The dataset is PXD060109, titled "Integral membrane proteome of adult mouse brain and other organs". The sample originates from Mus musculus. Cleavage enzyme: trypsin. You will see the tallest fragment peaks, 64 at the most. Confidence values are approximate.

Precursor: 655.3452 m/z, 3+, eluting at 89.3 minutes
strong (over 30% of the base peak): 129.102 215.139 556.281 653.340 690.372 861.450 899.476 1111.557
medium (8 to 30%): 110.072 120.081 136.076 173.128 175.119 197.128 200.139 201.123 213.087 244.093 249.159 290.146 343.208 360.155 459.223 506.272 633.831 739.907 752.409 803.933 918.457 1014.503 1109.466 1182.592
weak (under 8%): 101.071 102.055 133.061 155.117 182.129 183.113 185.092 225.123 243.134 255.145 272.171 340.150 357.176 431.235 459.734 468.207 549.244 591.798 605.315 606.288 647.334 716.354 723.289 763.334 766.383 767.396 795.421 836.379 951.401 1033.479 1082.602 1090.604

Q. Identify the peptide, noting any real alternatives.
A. EIDQVIGSHRLPTLDDR 0.99

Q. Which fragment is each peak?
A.
immonium Q	101.071
a1	102.055
immonium H	110.072
y1	175.119
a2	215.139
b2-18	225.123
b2	243.134
y2	290.146
b3-18	340.150
internal IDQ	357.176
b4-18	468.207
y10^2	605.315
y11^2	633.831
y12^2	690.372
y6	716.354
y13^2	739.907
y14-17^2	795.421
y14^2	803.933
y15^2	861.450
Another precursor seems to contribute: KAPDFVFYAPR (2+), giving b2 200.139, y2 272.171, y3 343.208, y4 506.272, y5 653.340, y6 752.409, y7 899.476, y8 1014.503, y9 1111.557, y10 1182.592